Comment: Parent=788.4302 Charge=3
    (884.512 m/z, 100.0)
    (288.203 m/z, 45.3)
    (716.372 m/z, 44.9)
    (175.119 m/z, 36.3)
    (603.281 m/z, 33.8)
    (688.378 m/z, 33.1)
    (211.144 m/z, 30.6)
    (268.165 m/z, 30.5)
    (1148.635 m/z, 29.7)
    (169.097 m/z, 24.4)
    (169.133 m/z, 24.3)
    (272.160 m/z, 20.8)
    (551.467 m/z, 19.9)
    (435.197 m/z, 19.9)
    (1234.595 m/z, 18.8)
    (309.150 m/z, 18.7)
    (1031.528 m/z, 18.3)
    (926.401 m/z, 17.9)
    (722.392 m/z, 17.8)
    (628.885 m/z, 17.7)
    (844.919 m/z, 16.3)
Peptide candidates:
* [Gln->pyro-Glu]-QHVSPAIPAFLATYPGITLDLR [0.90]
Modifications: cyclisation to pyroglutamate on the N-terminus
Bond coverage: 8 of 21
From protein: Transcriptional regulator, LysR-family (Rmet_0743, Q1LQE7)
Organism: Cupriavidus metallidurans
Labelled peaks: 169.10 (int. PA); 175.12 (y1+); 211.14 (int. IP); 268.17 (int. PGI); 272.16 (int. GIT); 288.20 (y2+); 435.20 (b4+); 603.28 (b6+); 688.38 (a7+); 716.37 (b7+); 884.51 (y8+); 1031.53 (b10+); 1148.64 (y10+)

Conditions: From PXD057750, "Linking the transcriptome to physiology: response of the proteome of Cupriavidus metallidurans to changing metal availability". This sample is of Cupriavidus metallidurans CH34 origin. The sample: medium: Tris-buffered mineral salt medium with sodium gluconate. Digested with trypsin. Instrument: Orbitrap Exploris 480, HCD.